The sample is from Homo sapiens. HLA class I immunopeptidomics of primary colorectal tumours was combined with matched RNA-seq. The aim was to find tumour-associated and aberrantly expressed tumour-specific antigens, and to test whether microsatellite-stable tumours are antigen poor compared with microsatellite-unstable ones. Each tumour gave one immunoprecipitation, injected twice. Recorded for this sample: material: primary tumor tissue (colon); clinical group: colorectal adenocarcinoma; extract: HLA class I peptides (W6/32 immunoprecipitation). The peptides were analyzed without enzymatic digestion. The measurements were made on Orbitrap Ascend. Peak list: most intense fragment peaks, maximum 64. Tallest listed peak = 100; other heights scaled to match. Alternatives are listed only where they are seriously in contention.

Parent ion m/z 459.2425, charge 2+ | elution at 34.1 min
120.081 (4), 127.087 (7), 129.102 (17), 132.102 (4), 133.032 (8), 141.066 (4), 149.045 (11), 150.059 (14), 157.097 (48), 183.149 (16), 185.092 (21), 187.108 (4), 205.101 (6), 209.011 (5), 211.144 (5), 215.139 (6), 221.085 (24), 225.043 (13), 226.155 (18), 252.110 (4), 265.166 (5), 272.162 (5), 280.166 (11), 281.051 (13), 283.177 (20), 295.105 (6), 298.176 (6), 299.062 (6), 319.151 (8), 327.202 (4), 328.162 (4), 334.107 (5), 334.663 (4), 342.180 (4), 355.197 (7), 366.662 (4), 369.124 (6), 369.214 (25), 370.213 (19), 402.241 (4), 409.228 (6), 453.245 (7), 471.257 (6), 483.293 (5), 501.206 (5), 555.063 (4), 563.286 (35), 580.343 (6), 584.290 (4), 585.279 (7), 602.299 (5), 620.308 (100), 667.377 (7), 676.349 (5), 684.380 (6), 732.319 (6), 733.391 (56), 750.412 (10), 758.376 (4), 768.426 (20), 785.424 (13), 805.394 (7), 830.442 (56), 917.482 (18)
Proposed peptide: SPIGPKSTM 0.99
Modifications: none
Formula: C39H68N10O13S
Theoretical neutral mass: 916.4688 Da
Mass error: +1.8 ppm
Explained intensity: 60%
Bonds covered: 7 of 8
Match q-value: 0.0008
From protein: Tensin-3 (TNS3, Q68CZ2)
Species: Homo sapiens
Neutral mass: 916.470 Da
Order not fixed by the main ion series: P5-K6
Peak assignments:
150.059 y1
157.097 a2
183.149 internal-PI-CO
185.092 b2
211.144 internal-PI
226.155 internal-PK
280.166 b3-H2O
283.177 internal-GPK
298.176 b3
327.202 a4
355.197 b4
563.286 y5
580.343 b6
602.299 y6-H2O
620.308 y6
667.377 b7
733.391 y7
750.412 b8-H2O
768.426 b8
830.442 y8
917.482 parent